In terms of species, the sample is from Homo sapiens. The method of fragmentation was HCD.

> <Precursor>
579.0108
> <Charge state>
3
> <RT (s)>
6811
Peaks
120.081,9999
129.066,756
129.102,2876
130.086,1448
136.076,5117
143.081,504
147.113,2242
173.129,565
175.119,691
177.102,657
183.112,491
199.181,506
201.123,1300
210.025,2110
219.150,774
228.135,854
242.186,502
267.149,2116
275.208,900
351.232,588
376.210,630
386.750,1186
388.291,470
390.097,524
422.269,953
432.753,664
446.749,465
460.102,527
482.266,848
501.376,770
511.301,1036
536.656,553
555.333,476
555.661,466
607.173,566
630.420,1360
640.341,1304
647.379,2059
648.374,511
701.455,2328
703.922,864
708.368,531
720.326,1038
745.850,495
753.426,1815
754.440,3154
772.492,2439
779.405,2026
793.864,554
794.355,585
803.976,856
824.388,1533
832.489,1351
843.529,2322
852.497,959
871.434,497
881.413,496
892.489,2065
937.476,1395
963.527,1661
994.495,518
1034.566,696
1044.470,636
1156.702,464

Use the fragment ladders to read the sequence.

The neutral mass calculated from the precursor m/z 579.0108 and charge 3+ is 1734.011 Da.

y-ion ladder, read starting at the C-terminus, from H2O plus a proton (19.018):
y1 147.113: +128.095 = K
y2 275.208: +128.095 = K
y3 388.291: +113.083 = L/I
y4 501.376: +113.085 = L/I
y5 630.420: +129.044 = E
y6 701.455: +71.035 = A
y7 772.492: +71.037 = A
y8 843.529: +71.037 = A
y ion 1156.702: +313.173 = a gap that this step does not resolve
Interval from the last y ion to the full peptide (MH+): 578.32 = a gap that this step does not resolve

b ions: N-terminus first, starting mass one proton (1.007):
b ion 129.066: +128.059 = a gap that may be Q, or A + G (this step gives no order)
b ion 228.135: +99.069 = V
b ion 708.368: +480.233 = a gap that this step does not resolve
b ion 779.405: +71.037 = A
b ion 892.489: +113.084 = L/I
b ion 963.527: +71.038 = A
b ion 1034.566: +71.039 = A

b 228.135 plus y 1156.702 differs from the neutral mass plus two protons by 351.19 = a gap that this step does not resolve
b 708.368 plus y 1156.702 differs from the neutral mass plus two protons by 129.04 = E

So far the sequence reads [gap 128.059]V[gap 351.19]EALAAAELLKK, with masses in place of the unread parts. Each L may be isoleucine.

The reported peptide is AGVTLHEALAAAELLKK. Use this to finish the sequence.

128.059 Da is AG, whose residues add up to 128.059.
351.19 Da is TLH, whose residues add up to 351.191.
The whole peptide comes to 1734.004 Da, against 1734.011 measured.

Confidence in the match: confident, 99%
Interpreted peaks: 129.066: b2; 129.102: y1-H2O; 130.086: y1-NH3; 143.081: internal AA; 147.113: y1; 173.129: internal VT-CO; 183.112: internal VT-H2O; 201.123: internal VT; 228.135: b3; 242.186: internal LK; 275.208: y2; 351.232: y6(2+); 386.750: y7(2+); 388.291: y3; 422.269: y8(2+); 446.749: b9(2+); 482.266: b10(2+); 501.376: y4; 555.333: y16(3+); 630.420: y5; 647.379: y12(2+); 701.455: y6; 703.922: y13(2+); 708.368: b7; 754.440: y14(2+); 772.492: y7; 779.405: b8; 803.976: y15(2+); 832.489: y16(2+); 843.529: y8; 892.489: b9; 963.527: b10; 1034.566: b11; 1156.702: y11